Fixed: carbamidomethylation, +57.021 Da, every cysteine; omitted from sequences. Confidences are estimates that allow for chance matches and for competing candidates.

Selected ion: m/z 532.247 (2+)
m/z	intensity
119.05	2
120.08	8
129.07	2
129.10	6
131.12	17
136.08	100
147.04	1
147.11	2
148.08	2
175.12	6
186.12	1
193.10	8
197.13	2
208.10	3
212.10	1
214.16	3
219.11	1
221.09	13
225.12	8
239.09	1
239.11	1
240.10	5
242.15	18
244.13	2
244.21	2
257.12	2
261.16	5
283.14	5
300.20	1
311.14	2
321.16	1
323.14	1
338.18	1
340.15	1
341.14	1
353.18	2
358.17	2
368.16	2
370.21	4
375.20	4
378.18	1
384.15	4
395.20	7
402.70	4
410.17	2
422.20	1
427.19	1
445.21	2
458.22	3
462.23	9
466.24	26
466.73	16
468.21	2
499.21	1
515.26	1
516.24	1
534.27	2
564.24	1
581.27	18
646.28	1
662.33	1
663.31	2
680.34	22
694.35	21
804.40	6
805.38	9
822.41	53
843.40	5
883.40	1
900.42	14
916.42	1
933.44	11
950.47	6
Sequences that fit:
* YGYFASNNK | 99%
Monoisotopic mass: 1062.4771 Da
Backbone bonds with an ion: 7 of 8
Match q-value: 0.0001
Precursor neutral mass: 1062.479 Da
Order taken from the database: F4-A5
Peak assignments: y1 +K 147.11; y2 +N 261.16; y3 +N 375.20; y4 +S 462.23; y6 +FA 680.34; y7 +Y 843.40; y7^2 422.20; y8 +G 900.42; b2 +YG 221.09; b3 +Y 384.15; y1-18 129.10; y2-17 244.13; y3-17 358.17; y4-17 445.21; y5-18 515.26; y5-17 516.24; y6-18 662.33; y6-17 663.31; y8-17 883.40; a2 193.10; internal FA 219.11; internal YF-28 283.14; internal YF 311.14; internal GYF 368.16; F immonium 120.08; Y immonium 136.08
Looks chimeric with: IQQLDAGYR [z=2] - y1 175.12; b2 242.15; y2 338.18; b3 370.21; y3 395.20; y4 466.24; y5 581.27; y6 694.35; y7 822.41; y8 950.47

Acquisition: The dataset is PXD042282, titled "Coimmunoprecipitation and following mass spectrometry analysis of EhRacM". The sample was taken from Entamoeba histolytica HM-1:IMSS. The digesting enzyme was trypsin. Acquisition instrument: Orbitrap Fusion Lumos.